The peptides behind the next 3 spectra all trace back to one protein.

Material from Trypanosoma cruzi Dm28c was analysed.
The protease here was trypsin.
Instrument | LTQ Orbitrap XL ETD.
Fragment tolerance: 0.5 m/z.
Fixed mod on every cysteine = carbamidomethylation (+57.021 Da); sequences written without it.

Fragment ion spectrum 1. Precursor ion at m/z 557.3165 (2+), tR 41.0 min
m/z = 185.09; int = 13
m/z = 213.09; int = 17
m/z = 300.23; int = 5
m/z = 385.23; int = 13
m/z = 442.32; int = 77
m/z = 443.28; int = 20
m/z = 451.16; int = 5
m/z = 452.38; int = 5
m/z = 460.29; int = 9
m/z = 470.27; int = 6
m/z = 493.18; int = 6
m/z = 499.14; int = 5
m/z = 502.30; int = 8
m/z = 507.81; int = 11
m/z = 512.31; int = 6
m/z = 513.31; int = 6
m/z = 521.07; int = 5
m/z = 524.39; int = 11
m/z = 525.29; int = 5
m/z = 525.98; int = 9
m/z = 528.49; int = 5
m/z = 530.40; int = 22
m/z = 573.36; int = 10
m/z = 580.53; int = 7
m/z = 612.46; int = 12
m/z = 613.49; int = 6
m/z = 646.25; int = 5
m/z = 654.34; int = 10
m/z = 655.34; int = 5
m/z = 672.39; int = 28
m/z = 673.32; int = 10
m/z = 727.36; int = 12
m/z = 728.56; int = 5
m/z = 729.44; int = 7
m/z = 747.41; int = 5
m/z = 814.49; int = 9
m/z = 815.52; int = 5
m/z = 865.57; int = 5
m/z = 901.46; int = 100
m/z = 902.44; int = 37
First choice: VISSDAVGPLR
How sure: 99%
Peak assignments:
  185.09 a2
  213.09 b2
  300.23 b3
  385.23 y3
  442.32 y4
  443.28 y4 isotope
  502.30 b5
  507.81 y10²⁺
  524.39 y5-NH3
  525.29 y5-NH3 isotope
  573.36 b6
  612.46 y6
  613.49 y6 isotope
  654.34 b7-H2O
  655.34 b7-H2O isotope
  672.39 b7
  673.32 b7 isotope
  727.36 y7
  729.44 b8
  814.49 y8
  815.52 y8 isotope
  901.46 y9
  902.44 y9 isotope

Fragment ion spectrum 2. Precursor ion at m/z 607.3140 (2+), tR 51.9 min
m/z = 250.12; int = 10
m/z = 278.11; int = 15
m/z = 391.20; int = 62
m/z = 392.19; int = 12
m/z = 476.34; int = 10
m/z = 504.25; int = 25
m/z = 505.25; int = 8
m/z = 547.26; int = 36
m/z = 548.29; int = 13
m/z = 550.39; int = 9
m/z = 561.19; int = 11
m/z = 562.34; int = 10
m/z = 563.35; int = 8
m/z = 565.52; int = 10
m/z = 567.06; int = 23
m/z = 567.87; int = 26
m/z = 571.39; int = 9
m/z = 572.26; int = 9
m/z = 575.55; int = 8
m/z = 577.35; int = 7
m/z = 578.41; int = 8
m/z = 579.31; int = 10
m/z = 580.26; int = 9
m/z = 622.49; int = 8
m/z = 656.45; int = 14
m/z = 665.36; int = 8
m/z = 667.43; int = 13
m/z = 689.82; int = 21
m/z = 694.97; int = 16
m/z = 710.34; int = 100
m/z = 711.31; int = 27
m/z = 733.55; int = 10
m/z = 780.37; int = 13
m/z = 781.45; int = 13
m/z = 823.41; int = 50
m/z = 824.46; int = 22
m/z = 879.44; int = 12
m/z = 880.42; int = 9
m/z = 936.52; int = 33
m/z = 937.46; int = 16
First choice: NYLIYGDLSR
How sure: 99%
Peak assignments:
  250.12 a2
  278.11 b2
  391.20 b3
  392.19 b3 isotope
  476.34 a4
  504.25 b4
  505.25 b4 isotope
  547.26 y5
  548.29 y5 isotope
  550.39 y9²⁺
  667.43 b5
  710.34 y6
  711.31 y6 isotope
  823.41 y7
  824.46 y7 isotope
  936.52 y8
  937.46 y8 isotope

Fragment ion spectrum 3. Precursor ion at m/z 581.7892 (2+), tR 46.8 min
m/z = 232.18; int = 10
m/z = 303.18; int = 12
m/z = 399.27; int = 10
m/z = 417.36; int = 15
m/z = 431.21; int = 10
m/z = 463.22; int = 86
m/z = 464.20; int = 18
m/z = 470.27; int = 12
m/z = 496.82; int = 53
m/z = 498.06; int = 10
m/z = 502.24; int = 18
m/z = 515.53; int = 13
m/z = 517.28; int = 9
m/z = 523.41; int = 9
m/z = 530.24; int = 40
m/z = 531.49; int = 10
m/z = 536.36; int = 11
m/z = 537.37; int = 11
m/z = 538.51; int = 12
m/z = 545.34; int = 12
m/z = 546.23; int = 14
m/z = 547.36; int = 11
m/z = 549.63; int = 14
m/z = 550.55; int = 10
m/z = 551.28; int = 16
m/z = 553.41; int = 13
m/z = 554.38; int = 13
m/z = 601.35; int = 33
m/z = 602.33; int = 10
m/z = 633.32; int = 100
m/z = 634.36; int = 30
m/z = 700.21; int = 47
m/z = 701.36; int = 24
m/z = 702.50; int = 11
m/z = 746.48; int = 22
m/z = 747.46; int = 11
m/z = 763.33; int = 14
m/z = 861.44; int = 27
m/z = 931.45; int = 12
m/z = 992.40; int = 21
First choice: AVMDLAVCAGR
How sure: 99%
Peak assignments:
  232.18 y2
  303.18 y3
  399.27 b4-H2O
  431.21 y8²⁺
  463.22 y4
  464.20 y4 isotope
  496.82 y9²⁺
  502.24 a5
  530.24 b5
  546.23 y10²⁺
  601.35 b6
  602.33 b6 isotope
  633.32 y6
  634.36 y6 isotope
  700.21 b7
  701.36 b7 isotope
  746.48 y7
  747.46 y7 isotope
  861.44 y8
  931.45 b9
  992.40 y9

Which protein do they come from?
Cleavage and polyadenylation specificity factor (TCDM_04462, V5BGQ0).

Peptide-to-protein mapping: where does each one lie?
AVMDLAVCAGR (561-571), VISSDAVGPLR (853-863), NYLIYGDLSR (1216-1225).

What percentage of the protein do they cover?
That is 32 of 1436 residues, so 2%.